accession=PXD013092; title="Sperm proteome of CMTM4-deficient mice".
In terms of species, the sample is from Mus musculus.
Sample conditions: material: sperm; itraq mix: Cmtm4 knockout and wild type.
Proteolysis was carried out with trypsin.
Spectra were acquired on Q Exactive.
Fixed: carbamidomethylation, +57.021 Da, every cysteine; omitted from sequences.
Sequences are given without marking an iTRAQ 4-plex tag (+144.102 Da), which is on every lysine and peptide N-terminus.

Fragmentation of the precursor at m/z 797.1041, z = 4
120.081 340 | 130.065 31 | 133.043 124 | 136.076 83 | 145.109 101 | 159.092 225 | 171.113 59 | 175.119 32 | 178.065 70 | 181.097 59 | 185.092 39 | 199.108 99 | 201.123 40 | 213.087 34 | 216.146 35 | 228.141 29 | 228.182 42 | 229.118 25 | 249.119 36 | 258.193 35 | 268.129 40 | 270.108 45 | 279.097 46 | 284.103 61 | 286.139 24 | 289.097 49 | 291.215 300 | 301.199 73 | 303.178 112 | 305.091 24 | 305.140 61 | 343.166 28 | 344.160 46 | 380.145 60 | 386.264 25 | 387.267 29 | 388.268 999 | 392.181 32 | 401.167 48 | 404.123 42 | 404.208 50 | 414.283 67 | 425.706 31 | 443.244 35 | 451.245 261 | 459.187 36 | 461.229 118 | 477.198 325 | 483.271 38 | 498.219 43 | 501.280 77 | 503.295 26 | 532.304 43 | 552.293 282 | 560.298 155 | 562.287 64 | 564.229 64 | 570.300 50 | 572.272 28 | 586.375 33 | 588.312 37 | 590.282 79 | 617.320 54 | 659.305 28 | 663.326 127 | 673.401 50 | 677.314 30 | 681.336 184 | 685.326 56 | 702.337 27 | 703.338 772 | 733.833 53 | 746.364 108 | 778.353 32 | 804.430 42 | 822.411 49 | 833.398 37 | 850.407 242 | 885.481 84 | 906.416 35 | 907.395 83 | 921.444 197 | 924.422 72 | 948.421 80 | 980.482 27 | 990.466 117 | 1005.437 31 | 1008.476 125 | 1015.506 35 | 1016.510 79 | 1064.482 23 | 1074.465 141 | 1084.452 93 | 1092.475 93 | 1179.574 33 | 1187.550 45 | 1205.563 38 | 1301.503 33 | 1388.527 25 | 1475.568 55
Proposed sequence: ASPTSDFASPTYDLISSGCCQDETCK
Match probability: 0.99
Modified residues: only the fixed ones
Formula: C126[13C]6H205N33[15N]2O50S3
Theoretical neutral mass: 3184.3879 Da
Share of listed intensity explained: 58%
Bond coverage: 17 of 25
Organism: Mus musculus
Measured neutral mass: 3184.387 Da
Order not shown by the fragments: P3-T4, P10-I15, G18-C19, Q21-D22
Interpreted peaks:
| m/z | ion |
|---|---|
| 120.081 | immonium F |
| 133.043 | immonium C(cam) |
| 136.076 | immonium Y |
| 145.109 | intact tag |
| 171.113 | internal PT-CO |
| 181.097 | internal PT-H2O |
| 185.092 | internal SP |
| 199.108 | internal PT |
| 201.123 | internal IS |
| 216.146 | b1 |
| 229.118 | internal DL |
| 268.129 | internal SPT-H2O |
| 279.097 | internal YD |
| 286.139 | internal SPT |
| 289.097 | internal CQ |
| 291.215 | y1 |
| 303.178 | b2 |
| 305.091 | internal SGC |
| 380.145 | internal TYD |
| 392.181 | internal YDL |
| 401.167 | internal PTSD |
| 404.123 | internal CQD |
| 451.245 | y2 |
| 477.198 | internal PTYD |
| 483.271 | b4-H2O |
| 501.280 | b4 |
| 552.293 | y3 |
| 570.300 | b5-H2O |
| 588.312 | b5 |
| 590.282 | internal PTYDL |
| 663.326 | y4-H2O |
| 681.336 | y4 |
| 685.326 | b6-H2O |
| 703.338 | b6 |
| 778.353 | y5-H2O |
| 822.411 | a7 |
| 850.407 | b7 |
| 906.416 | y6-H2O |
| 907.395 | y6-NH3 |
| 921.444 | b8 |
| 924.422 | y6 |
| 980.482 | a9 |
| 990.466 | b9-H2O |
| 1008.476 | b9 |
| 1084.452 | y7 |
| 1301.503 | y9 |
| 1388.527 | y10 |
| 1475.568 | y11 |